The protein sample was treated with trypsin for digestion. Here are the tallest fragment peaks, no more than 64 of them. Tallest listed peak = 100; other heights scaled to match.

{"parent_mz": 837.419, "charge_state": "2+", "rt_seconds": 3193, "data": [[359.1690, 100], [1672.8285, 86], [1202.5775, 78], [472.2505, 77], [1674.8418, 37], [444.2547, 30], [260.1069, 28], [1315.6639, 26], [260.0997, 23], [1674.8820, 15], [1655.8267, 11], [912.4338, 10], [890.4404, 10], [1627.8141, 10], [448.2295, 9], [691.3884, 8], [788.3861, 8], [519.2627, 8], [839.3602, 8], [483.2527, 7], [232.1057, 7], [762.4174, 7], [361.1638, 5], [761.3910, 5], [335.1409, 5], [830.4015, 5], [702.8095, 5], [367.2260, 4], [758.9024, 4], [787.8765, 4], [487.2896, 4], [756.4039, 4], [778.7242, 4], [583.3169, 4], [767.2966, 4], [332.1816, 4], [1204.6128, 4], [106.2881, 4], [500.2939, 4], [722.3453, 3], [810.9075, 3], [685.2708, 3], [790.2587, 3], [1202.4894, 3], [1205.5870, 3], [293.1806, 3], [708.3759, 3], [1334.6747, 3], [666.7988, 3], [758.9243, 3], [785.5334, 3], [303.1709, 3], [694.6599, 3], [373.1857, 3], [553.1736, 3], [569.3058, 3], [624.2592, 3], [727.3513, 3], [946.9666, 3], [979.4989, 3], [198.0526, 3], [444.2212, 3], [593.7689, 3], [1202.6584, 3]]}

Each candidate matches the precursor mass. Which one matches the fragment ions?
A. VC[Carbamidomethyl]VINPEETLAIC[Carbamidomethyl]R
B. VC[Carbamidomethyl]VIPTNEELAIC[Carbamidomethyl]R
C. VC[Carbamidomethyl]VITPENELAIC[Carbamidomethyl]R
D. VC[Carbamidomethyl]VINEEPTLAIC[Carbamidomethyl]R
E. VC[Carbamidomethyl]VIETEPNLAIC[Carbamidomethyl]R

B, that is, VC[Carbamidomethyl]VIPTNEELAIC[Carbamidomethyl]R.

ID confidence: 0.99
Matched peaks: 232.1057: a2 | 260.1069: b2 | 335.1409: y2 | 359.1690: b3 | 373.1857: C[Carbamidomethyl]VI internal | 448.2295: y3 | 472.2505: b4 | 519.2627: y4 | 569.3058: b5 | 761.3910: y6 | 787.8765: y13 2+ | 890.4404: y7 | 1202.5775: y10 | 1315.6639: y11